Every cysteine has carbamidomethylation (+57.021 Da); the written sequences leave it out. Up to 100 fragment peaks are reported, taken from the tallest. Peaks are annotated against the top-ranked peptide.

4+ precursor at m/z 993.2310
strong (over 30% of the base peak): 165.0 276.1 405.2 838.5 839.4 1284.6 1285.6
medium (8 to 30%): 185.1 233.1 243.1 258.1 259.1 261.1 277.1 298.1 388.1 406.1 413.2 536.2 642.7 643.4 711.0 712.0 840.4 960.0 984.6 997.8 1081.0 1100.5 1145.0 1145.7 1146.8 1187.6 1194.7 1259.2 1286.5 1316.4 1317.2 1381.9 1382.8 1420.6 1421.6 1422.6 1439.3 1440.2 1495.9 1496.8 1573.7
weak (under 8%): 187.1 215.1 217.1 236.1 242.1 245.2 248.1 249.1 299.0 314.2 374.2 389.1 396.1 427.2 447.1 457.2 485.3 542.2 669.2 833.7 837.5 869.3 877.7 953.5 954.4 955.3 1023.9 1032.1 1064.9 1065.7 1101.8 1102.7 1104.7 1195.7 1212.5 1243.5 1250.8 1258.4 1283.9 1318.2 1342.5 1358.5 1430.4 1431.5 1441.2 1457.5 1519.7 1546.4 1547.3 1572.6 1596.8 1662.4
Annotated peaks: y1 = 185.1, a2 = 248.1, b2-H2O = 258.1, b2-NH3 = 259.1, b2 = 276.1, y2 = 298.1, y5(2+) = 314.2, b3-NH3 = 388.1, b3 = 405.2, b3 iso1 = 406.1, y3 = 427.2, b4 = 536.2, y12(2+) = 711.0, y7 = 838.5, y7 iso1 = 839.4, y8 = 953.5, y24(3+) = 960.0, y25(3+) = 997.8, y18(2+) = 1081.0, y9 = 1100.5, y19(2+) = 1145.0, y10 = 1187.6, y20(2+) = 1194.7, y11 = 1284.6, y11 iso1 = 1285.6, y22(2+) = 1316.4, y23(2+) = 1381.9, y12 = 1420.6, y12 iso1 = 1421.6, y24(2+) = 1439.3, y25(2+) = 1495.9, y13 = 1519.7, y26(2+) = 1546.4, y27(2+) = 1596.8
Call: FQEMIETTLDMDQVENHEFLVK(+8)PSFDPNLSELR(+10) (confident)
Elemental formula: C162[13C]12H267N37[15N]6O58S2
Precursor error: +0.4 ppm
Intensity explained: 56%
Bonds covered: 23 of 32
Neutral mass: 3968.895 Da
Residues the ladder does not order: F1-Q2, I5-E6, D12-Q13, N16-L20, P27-N28, L29-S30

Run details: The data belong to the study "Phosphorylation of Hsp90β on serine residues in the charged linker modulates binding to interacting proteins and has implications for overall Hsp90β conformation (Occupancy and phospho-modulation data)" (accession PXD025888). Species: Homo sapiens. The spectra were recorded on Orbitrap Fusion. Fragments were measured at unit resolution, so match them within 0.5 m/z.